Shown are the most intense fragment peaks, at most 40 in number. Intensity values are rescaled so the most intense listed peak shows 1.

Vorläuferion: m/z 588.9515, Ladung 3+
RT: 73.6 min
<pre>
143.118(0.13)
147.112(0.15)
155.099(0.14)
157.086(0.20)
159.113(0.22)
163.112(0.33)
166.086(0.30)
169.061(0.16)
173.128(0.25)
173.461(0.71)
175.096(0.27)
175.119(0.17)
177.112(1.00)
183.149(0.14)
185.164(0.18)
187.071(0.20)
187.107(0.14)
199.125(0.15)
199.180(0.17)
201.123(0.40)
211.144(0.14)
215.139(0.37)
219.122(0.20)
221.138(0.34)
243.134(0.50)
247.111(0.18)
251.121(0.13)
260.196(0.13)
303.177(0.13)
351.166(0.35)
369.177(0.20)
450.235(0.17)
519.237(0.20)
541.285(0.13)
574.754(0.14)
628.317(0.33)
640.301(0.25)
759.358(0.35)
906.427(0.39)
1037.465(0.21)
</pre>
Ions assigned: y1 +R (175.12) | y3 +GA (303.18) | y5 +TH (541.29) | y6 +S (628.32) | y7 +M (759.36) | y8 +F (906.43) | y9 +M (1037.47) | y9++ (519.24) | y11++ +LE (640.30) | b2 +EG (187.07) | y10-H2O++ (574.75) | b2-H2O (169.06) | b4-H2O (369.18)
Leading candidate: EGLSVLEMFMSTHGAR (99%)
Mods: none | Theoretical neutral mass: 1763.8335 Da | Explained intensity: 28% | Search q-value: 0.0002 | Residues whose order the peaks leave open: E1-G2, L3-V5, L6-E7, T12-H13, G14-A15

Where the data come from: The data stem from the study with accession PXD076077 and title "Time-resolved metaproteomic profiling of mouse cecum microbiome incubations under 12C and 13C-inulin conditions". Proteolysis: trypsin. Acquired on Orbitrap Fusion with HCD.